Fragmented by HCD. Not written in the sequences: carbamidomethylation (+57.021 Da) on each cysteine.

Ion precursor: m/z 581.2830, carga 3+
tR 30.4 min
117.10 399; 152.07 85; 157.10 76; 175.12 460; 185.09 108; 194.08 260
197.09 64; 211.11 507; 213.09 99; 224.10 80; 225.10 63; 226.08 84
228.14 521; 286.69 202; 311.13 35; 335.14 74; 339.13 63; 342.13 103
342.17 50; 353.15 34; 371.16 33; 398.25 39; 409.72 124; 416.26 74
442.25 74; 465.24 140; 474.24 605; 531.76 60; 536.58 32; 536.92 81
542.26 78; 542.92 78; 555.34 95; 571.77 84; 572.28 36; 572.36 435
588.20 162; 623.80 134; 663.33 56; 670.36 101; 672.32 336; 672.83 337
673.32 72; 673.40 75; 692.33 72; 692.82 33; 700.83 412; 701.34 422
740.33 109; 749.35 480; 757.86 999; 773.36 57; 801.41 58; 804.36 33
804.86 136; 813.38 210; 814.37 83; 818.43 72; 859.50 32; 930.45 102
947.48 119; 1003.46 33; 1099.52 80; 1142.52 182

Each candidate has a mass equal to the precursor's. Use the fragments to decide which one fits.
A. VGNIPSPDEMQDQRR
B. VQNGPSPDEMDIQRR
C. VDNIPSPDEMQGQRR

B = VQNGPSPDEMDIQRR. Matches among the b and y ions: 2 for A, 14 for B and 1 for C.

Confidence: 0.99
Fragment annotation: {"y_13++": 757.86, "y_7++": 474.24, "b_2": 228.14, "b_2-NH3": 211.11, "y_13-NH3++": 749.35, "y_1": 175.12, "y_4": 572.36, "y_12++ isotope": 701.34, "y_12++": 700.83, "y_11++ isotope": 672.83, "y_11++": 672.32, "y_14-NH3++": 813.38, "y_4++": 286.69, "y_9-NH3": 1142.52, "int PDEMD": 588.20, "y_7-H2O++": 465.24, "y_10++": 623.80, "y_6++": 409.72, "y_7": 947.48, "int PS": 185.09, "int PDE": 342.13, "y_7-NH3": 930.45, "y_5-NH3": 670.36, "int PD": 213.09, "y_4-NH3": 555.34, "y_9-NH3++": 571.77, "int PS-CO": 157.10, "y_3-NH3": 442.25, "y_6": 818.43, "y_12-NH3++": 692.33, "y_8++": 531.76, "y_6-NH3": 801.41, "y_11-H2O++": 663.33, "b_3": 342.17, "int IQR": 398.25}